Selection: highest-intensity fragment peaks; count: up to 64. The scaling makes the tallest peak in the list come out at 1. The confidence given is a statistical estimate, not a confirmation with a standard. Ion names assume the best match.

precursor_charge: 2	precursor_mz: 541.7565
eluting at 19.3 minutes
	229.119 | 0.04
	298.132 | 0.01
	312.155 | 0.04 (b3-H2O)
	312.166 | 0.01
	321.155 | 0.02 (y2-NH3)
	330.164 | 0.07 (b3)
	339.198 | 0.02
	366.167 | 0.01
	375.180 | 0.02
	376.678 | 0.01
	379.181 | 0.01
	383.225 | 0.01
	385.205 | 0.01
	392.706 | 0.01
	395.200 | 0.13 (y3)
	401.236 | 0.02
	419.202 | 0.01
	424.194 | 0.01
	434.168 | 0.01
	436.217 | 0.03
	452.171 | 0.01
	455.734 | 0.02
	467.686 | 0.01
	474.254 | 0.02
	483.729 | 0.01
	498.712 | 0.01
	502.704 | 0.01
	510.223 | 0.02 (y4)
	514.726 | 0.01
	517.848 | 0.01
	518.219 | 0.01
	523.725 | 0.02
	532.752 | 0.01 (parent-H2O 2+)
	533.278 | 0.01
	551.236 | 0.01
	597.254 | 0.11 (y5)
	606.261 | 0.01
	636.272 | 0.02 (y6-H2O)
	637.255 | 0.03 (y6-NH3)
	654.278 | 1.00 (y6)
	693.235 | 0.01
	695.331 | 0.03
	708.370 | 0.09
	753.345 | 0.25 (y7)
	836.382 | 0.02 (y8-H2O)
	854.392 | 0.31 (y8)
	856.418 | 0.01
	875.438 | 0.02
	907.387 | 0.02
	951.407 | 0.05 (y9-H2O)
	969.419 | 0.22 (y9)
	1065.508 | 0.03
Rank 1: LDTVGSDGYR
Reliability: 0.99
Formula: C45H71N13O18 | Theoretical neutral mass: 1081.5040 Da | Matched intensity: 78% | Bonds covered: 7 of 9 | Protein: Prostaglandin F2 receptor negative regulator (PTGFRN, F1MT41) | Residues the ladder does not order: G8-R10

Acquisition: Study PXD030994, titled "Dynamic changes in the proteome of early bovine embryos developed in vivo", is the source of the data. Organism: Bos taurus. Recorded for this sample: strain: Holstein (donor dams); material: pooled embryos; setting: developed in vivo; time: 8-12 cell stage. Enzyme: trypsin. What were the spectra measured on? timsTOF Pro.